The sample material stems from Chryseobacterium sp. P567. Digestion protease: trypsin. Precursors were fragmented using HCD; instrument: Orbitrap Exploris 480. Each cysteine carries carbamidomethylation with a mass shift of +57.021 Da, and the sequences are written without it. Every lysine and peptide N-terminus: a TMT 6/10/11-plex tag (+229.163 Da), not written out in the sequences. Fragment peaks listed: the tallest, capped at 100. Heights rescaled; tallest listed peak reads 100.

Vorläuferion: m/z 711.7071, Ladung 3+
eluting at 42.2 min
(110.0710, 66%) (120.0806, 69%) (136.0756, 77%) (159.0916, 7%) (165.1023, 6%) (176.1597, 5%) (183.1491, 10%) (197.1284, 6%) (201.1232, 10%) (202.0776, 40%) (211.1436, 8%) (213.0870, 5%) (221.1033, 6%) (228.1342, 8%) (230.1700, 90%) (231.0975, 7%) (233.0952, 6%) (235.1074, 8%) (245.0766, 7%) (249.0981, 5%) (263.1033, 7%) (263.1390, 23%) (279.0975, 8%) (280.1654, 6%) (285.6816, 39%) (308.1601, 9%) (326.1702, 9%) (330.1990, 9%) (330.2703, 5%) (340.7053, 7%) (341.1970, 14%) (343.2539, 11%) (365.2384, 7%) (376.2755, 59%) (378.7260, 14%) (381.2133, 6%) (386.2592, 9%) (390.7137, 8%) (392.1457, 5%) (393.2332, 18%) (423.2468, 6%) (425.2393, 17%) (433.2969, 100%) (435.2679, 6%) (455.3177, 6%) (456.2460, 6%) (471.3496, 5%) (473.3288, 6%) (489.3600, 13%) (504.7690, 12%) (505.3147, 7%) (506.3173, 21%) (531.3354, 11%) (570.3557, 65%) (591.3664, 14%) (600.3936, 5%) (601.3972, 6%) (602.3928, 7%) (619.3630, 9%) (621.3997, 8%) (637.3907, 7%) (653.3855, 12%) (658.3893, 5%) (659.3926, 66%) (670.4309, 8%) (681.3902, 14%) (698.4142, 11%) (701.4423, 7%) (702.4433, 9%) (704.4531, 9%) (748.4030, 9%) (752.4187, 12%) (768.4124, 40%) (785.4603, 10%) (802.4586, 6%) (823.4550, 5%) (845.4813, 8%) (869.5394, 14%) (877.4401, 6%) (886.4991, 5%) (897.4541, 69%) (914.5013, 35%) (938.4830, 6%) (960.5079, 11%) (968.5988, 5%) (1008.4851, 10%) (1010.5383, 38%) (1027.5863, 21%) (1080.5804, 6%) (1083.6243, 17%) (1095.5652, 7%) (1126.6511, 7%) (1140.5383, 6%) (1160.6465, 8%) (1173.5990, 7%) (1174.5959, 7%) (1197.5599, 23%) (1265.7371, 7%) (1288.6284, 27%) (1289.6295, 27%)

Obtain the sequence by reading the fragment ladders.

The precursor m/z of 711.7071 at charge 3+ translates to a neutral mass of 2132.099 Da.

Reading the y ions from the C-terminus, with water plus a proton (19.018) as the start:
y1 376.2755: +357.2577 = K(+229.16)
y2 433.2969: +57.0214 = G
y3 570.3557: +137.0588 = H
y4 698.4142: +128.0585 = Q
y5 845.4813: +147.0671 = F
y6 960.5079: +115.0266 = D
What is left from the last y ion to MH+: 1172.60 = unidentified residues

Beginning at a proton (1.007), read the b ions from the N-terminus:
b1 393.2332: +392.2259 = Y with the terminal +229.16
b2 506.3173: +113.0841 = L/I
b3 653.3855: +147.0682 = F
b4 768.4124: +115.0269 = D
b5 897.4541: +129.0417 = E
b6 1010.5383: +113.0842 = L/I
b7 1173.5990: +163.0607 = Y
b8 1288.6284: +115.0294 = D

The spectrum matches YIFDELYDFQHGK, whose calculated mass is 2132.098 Da. The masses do not tell L from I, so that choice is not read from the ladders.

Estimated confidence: confident, 99%
Ion assignments: imm(H) 110.0710, imm(F) 120.0806, imm(Y) 136.0756, whole tag 230.1700, internal-FD-CO 235.1074, internal-DE 245.0766, internal-FD 263.1033, internal-YD 279.0975, y3++ 285.6816, y4-NH3++ 341.1970, a1 365.2384, y1 376.2755, internal-FDE 392.1457, b1 393.2332, y5++ 423.2468, y2 433.2969, b2 506.3173, y3 570.3557, b3 653.3855, y4-NH3 681.3902, y4 698.4142, b4 768.4124, y5 845.4813, b5 897.4541, y6 960.5079, b6 1010.5383, b7 1173.5990, b7 iso1 1174.5959, b8 1288.6284, b8 iso1 1289.6295